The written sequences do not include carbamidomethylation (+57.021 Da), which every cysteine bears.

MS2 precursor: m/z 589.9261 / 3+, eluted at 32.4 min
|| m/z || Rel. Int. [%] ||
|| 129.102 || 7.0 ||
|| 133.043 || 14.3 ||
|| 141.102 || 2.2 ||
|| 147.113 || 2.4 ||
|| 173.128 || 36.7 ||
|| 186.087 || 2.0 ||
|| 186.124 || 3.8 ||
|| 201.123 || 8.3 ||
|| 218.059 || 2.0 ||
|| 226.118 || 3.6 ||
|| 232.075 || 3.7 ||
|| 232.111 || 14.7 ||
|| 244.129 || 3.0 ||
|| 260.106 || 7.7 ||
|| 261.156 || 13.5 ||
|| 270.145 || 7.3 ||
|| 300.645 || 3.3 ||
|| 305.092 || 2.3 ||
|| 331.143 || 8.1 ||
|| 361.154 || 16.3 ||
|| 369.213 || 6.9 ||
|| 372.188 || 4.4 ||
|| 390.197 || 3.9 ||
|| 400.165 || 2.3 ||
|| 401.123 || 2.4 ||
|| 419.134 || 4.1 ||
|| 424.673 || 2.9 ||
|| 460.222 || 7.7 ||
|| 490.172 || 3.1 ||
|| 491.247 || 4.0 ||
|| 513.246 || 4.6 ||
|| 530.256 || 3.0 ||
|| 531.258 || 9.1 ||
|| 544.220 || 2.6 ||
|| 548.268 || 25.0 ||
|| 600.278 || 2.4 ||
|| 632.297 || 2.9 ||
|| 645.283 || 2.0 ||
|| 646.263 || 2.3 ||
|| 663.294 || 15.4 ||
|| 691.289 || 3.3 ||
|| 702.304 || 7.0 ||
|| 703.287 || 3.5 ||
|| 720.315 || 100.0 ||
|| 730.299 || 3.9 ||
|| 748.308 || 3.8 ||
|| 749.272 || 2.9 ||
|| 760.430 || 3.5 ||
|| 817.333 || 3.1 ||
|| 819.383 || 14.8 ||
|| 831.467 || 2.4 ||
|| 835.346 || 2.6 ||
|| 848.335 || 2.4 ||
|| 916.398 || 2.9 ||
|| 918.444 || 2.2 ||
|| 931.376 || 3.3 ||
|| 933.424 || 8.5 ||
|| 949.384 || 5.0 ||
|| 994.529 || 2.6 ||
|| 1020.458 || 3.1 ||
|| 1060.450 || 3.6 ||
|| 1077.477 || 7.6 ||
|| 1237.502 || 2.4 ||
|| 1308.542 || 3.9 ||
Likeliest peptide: SLCVACGSNVGDGTENK (prob. 99%)
Precursor error: +0.1 ppm; Cleavages seen: 15 of 16; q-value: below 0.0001; Precursor neutral mass: 1766.756 Da; Order taken from the database: S1-L2
Peaks accounted for:
m/z 147.113: y1
m/z 261.156: y2
m/z 390.197: y3
m/z 491.247: y4
m/z 548.268: y5
m/z 663.294: y6
m/z 720.315: y7
m/z 819.383: y8
m/z 933.424: y9
m/z 1020.458: y10
m/z 1077.477: y11
m/z 1237.502: y12
m/z 1308.542: y13
m/z 201.123: b2
m/z 361.154: b3
m/z 460.222: b4
m/z 531.258: b5
m/z 691.289: b6
m/z 748.308: b7
m/z 835.346: b8
m/z 949.384: b9
m/z 129.102: y1-18
m/z 244.129: y2-17
m/z 372.188: y3-18
m/z 530.256: y5-18
m/z 645.283: y6-18
m/z 646.263: y6-17
m/z 702.304: y7-18
m/z 703.287: y7-17
m/z 916.398: y9-17
m/z 1060.450: y11-17
m/z 513.246: b5-18
m/z 730.299: b7-18
m/z 817.333: b8-18
m/z 931.376: b9-18
m/z 173.128: a2
m/z 218.059: int CG
m/z 232.075: int AC
m/z 232.111: int CV-28
m/z 260.106: int CV
m/z 305.092: int CGS
m/z 331.143: int CVA
m/z 419.134: int CGSN
m/z 133.043: immonium C(cam)

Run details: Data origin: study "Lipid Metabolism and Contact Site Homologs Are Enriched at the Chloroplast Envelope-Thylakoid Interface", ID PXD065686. Organism: Lathyrus oleraceus. Pea chloroplasts were lysed, and membranes were separated on discontinuous then continuous sucrose gradients. Fractions were TCA-precipitated, gel-loaded and digested in-gel with trypsin. Peptides were run by nano-LC-MS/MS on a CSH C18 column with an Orbitrap Eclipse and searched with Mascot. Experimental condition: material: chloroplast membrane fraction; extract: sucrose gradient membrane fraction, in-gel tryptic digest. The proteins had been digested by trypsin. Spectrometer: Orbitrap Eclipse.